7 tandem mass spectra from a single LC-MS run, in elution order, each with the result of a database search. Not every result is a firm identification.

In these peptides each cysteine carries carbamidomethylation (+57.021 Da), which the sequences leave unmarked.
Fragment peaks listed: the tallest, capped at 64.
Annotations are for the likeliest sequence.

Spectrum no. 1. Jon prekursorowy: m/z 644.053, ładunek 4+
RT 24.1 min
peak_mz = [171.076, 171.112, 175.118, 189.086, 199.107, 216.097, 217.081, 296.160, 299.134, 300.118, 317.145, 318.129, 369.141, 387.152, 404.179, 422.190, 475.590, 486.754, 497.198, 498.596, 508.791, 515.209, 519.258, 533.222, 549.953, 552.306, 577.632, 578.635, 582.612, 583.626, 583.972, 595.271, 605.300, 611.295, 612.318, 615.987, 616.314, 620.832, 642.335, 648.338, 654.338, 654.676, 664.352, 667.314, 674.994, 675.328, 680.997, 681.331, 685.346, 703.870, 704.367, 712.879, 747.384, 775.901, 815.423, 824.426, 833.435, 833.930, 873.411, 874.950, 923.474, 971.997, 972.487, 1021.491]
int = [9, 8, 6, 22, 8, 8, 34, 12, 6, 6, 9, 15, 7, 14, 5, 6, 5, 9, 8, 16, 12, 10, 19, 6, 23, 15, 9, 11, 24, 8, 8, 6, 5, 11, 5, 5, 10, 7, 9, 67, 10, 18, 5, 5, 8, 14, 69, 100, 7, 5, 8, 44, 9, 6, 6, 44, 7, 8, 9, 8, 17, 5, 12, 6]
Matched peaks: y1 +R 175.118 | y9 2+ 508.791 | y10 2+ +S 552.306 | y11 2+ +H 620.832 | y12 2+ +S 664.352 | y13 2+ +P 712.879 | y13 3+ 475.590 | y16 2+ +PGS[Phospho] 873.411 | y16 3+ 582.612 | y19 3+ +PPT 680.997 | b2 +SE 217.081 | b3 +T 318.129 | b5 +SQ 533.222 | y11-NH3 2+ 612.318 | y13-H2O 2+ 703.870 | y13-NH3 2+ 704.367 | y14-H3PO4 2+ 747.384 | y15-H3PO4 2+ 775.901 | y16-H3PO4 2+ 824.426 | y17-H3PO4 2+ 874.950 | y18-H3PO4 2+ 923.474 | y19-H3PO4 2+ 971.997 | b3-H2O 300.118 | b4-H2O 387.152 | b5-H2O 515.209 | a2 189.086 | int(PT-CO) 171.112 | int(PT) 199.107 | int(SQ) 216.097 | int(PPT) 296.160 | int(TSQ-H2O) 299.134 | int(TSQ) 317.145 | y19 3+ isotope 681.331
Candidate: SETSQPPTPGS[Phospho]PSHSPLHSGPRPR
Estimated confidence: confident, 98%

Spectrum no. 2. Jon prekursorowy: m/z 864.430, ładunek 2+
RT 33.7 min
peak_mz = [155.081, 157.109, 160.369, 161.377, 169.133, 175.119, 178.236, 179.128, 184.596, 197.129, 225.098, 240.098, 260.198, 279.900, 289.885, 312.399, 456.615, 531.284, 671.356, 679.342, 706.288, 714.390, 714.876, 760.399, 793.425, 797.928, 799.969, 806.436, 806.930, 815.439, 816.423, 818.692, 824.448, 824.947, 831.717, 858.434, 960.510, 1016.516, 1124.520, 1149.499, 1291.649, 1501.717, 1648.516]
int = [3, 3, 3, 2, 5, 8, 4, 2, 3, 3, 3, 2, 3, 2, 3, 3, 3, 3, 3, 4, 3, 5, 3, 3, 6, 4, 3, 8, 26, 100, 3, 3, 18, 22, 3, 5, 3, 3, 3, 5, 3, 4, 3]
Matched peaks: y1 +R 175.119 | y4 +EQV 531.284 | y7 +PTE 858.434 | y9 +GT 1016.516 | y11 +FK 1291.649 | y1-H2O 157.109 | parent-H3PO4 2+ 815.439
Candidate: RIS[Phospho]FKGTPTEEQVR
Estimated confidence: leaning, 75%
Lower-ranked matches: RISFKGT[Phospho]PTEEQVR [doubtful, 10%]

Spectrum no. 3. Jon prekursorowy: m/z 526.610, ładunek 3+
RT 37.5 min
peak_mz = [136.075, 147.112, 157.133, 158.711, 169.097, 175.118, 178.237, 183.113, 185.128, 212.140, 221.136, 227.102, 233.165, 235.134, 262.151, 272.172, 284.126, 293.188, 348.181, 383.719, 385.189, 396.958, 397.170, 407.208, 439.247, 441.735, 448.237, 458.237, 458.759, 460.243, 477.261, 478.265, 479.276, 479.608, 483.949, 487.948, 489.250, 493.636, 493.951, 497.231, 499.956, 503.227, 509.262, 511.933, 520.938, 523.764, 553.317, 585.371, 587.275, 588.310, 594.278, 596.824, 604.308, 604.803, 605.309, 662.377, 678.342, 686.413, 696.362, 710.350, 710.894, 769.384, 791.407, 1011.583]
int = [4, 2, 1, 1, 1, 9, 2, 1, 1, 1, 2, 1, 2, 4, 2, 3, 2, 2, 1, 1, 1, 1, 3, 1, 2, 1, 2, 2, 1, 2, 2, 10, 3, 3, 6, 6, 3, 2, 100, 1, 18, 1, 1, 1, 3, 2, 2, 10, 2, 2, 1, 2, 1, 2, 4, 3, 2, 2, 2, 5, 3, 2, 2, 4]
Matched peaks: y1 +R 175.118 | y5 585.371 | y5 2+ 293.188 | y6 +T 686.413 | y9 +PEV 1011.583 | b4 2+ 284.126 | b6 2+ +PE 397.170 | b8 2+ +VT 497.231 | y12-H3PO4 2+ 662.377 | b4-H3PO4 2+ 235.134 | b6-H3PO4 2+ 348.181 | b8-H3PO4 2+ 448.237 | b10-H3PO4 2+ 553.317 | b11-H3PO4 2+ 596.824 | parent-H3PO4 3+ 493.951 | parent-NH3 3+ 520.938 | int(PE) 227.102
Candidate: RS[Phospho]SRPEVTPISLR
Estimated confidence: tentative, 60%
Lower-ranked matches: RSS[Phospho]RPEVTPISLR [doubtful, 35%]

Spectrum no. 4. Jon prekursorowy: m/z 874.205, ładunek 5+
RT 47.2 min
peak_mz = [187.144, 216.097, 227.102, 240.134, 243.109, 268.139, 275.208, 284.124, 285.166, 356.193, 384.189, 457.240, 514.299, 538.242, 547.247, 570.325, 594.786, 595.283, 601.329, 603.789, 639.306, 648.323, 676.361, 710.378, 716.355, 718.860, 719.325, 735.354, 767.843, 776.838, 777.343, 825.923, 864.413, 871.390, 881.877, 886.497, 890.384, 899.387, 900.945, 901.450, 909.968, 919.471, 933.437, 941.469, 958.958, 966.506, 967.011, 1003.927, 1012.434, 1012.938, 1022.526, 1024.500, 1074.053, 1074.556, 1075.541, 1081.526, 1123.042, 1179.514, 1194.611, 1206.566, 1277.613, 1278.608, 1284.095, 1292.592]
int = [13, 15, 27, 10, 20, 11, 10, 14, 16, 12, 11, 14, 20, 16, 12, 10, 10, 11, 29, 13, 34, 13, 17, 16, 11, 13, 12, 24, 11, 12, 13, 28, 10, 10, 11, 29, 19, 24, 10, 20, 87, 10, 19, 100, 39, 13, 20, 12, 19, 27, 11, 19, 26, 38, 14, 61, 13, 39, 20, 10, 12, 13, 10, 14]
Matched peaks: y2 +KK 275.208 | y6 676.361 | y8 +PL 886.497 | y11 +PQS[Phospho] 1278.608 | y16 2+ 958.958 | y19 2+ +SQI 1123.042 | b2 +QR 285.166 | b5 +PHE 648.323 | b6 +S 735.354 | b9 2+ +PCT 547.247 | b10 +L 1206.566 | b10 2+ 603.789 | b11 +A 1277.613 | b11 2+ 639.306 | b12 2+ +C 719.325 | b13 2+ +D 776.838 | b16 2+ +TSG 899.387 | b18 2+ +PE 1012.434 | y4-H2O 514.299 | y5-H2O 601.329 | y16-H3PO4 2+ 909.968 | y17-H3PO4 2+ 966.506 | y19-H3PO4 2+ 1074.053 | b2-NH3 268.139 | b9-H2O 2+ 538.242 | b10-H2O 2+ 594.786 | b16-H2O 2+ 890.384 | b18-NH3 2+ 1003.927 | int(SQ) 216.097 | int(PE) 227.102 | int(GPE) 284.124 | b10-H2O 2+ isotope 595.283 | b13 2+ isotope 777.343 | y17-H3PO4 2+ isotope 967.011 | b18 2+ isotope 1012.938 | y19-H3PO4 2+ isotope 1074.556
Candidate: QRPHESPCTLACDTSGPEVSQIPCRPQPQS[Phospho]PLGSQEKK
Estimated confidence: fairly confident, 90%

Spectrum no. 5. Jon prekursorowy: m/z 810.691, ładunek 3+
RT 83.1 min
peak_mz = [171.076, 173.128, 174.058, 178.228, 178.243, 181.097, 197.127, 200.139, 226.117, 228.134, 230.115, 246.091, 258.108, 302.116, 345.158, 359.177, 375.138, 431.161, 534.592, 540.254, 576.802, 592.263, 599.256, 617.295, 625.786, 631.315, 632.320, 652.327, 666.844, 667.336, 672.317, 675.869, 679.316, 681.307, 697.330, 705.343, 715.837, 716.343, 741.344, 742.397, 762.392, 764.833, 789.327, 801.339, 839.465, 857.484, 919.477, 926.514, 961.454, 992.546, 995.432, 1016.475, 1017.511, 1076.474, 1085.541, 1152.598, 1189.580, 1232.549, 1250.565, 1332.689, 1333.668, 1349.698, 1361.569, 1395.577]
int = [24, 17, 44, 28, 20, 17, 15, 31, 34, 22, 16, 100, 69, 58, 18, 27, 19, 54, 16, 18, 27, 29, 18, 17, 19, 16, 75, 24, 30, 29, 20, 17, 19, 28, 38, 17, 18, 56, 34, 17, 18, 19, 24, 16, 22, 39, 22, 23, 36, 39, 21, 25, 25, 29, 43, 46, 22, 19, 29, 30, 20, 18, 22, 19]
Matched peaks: y7 857.484 | y10 +PES[Phospho] 1250.565 | y10 2+ 625.786 | y12 2+ +PT[Phospho] 764.833 | b1 +[Acetyl]-M 174.058 | b2 +Q 302.116 | b3 +E 431.161 | b6 +MNL 789.327 | y7-H2O 839.465 | y8-H3PO4 926.514 | y10-H3PO4 1152.598 | y10-H2O 1232.549 | y10-H3PO4 2+ 576.802 | y12-H3PO4 2+ 715.837 | int(MNL) 359.177
Candidate: [Acetyl]-MQEMNLLPT[Phospho]PES[Phospho]PVTRQEK
Estimated confidence: fairly confident, 90%

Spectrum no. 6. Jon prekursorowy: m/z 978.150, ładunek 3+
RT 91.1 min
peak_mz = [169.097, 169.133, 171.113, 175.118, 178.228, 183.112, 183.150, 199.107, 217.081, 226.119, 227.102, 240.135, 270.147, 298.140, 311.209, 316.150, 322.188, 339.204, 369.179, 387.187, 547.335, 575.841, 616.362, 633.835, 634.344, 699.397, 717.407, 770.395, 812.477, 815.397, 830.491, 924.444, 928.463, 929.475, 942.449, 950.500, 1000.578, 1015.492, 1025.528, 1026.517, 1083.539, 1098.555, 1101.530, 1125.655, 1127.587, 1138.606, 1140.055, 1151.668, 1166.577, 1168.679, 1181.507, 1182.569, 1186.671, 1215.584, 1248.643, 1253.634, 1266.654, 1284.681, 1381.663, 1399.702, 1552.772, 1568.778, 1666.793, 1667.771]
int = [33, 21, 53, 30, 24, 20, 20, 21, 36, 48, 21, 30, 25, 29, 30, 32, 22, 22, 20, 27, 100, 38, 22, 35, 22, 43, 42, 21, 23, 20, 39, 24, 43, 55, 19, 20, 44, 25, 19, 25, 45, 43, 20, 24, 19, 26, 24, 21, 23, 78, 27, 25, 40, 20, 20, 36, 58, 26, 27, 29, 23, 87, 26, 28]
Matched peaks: y1 +R 175.118 | y2 +F 322.188 | y4 +PK 547.335 | y7 +LTS[Phospho] 928.463 | y9 +GL 1098.555 | y11 +PA 1266.654 | y11 2+ 633.835 | y12 +D 1381.663 | b2 +AV 171.113 | b4 +SE 387.187 | b15 1666.793 | y5-H3PO4 616.362 | y6-H3PO4 717.407 | y7-H3PO4 830.491 | y9-H3PO4 1000.578 | y11-H3PO4 1168.679 | y11-H2O 1248.643 | y21-NH3 2+ 1215.584 | b3-H2O 240.135 | b4-H2O 369.179 | b10-H3PO4 1025.528 | b11-H3PO4 1138.606 | b12-H3PO4 1253.634 | b15-H3PO4 1568.778 | b21-NH3 2+ 1101.530 | int(PA) 169.097 | int(SE) 217.081 | int(PAG) 226.119 | int(VSE-H2O) 298.140 | int(VSE) 316.150 | int(PAGL) 339.204
Candidate: AVSEVS[Phospho]INRSLDSLDPAGLLTS[Phospho]PKFR
Estimated confidence: tentative, 50%
Lower-ranked matches: AVSEVSINRS[Phospho]LDSLDPAGLLTS[Phospho]PKFR [doubtful, 35%]; AVSEVSINRSLDS[Phospho]LDPAGLLTS[Phospho]PKFR [doubtful, 10%]

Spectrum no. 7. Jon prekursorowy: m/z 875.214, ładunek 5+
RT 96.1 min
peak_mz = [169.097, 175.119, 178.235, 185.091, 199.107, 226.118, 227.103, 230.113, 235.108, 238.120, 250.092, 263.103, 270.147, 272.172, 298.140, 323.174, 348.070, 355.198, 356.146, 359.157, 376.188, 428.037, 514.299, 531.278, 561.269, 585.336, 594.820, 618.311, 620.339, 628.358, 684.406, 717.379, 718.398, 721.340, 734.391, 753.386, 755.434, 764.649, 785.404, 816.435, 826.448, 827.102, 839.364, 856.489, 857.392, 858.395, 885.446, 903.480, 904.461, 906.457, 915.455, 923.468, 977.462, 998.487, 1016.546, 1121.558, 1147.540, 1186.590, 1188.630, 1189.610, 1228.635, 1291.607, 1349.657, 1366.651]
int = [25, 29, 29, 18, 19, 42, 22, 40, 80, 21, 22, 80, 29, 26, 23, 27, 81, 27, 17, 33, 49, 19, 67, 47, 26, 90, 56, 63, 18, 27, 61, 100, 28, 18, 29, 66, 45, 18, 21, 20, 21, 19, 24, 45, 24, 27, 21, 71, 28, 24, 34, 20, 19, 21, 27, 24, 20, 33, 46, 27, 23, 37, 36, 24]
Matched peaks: y5 531.278 | y6 +S 618.311 | y7 +V 717.379 | y9 +SV 903.480 | b2 +TQ 230.113 | b3 +E 359.157 | b12 1366.651 | y18-NH3 2+ 915.455 | int(EPA) 298.140
Candidate: TQEPAEPQKDELLGFTDQSFS[Phospho]PEDAESLSVLSVVSPDTAK
Estimated confidence: doubtful, 25%
Lower-ranked matches: TQEPAEPQKDELLGFTDQSFSPEDAESLS[Phospho]VLSVVSPDTAK [doubtful, 10%]; TQEPAEPQKDELLGFTDQSFSPEDAES[Phospho]LSVLSVVSPDTAK [doubtful, 10%]; TQEPAEPQKDELLGFTDQS[Phospho]FSPEDAESLSVLSVVSPDTAK [doubtful, 5%]

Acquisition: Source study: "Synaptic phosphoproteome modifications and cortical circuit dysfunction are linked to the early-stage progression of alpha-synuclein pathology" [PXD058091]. Species: Mus musculus. Sample details: strain: C57; material: sensorimotor cortex homogenate; treatment: alpha-synuclein preformed fibrils; time: 3 months post-injection; extract: phosphopeptide enrichment (PolyMAC). Peptides were generated by digestion with trypsin. The instrument in this experiment was Orbitrap Fusion Lumos; ions were fragmented by HCD.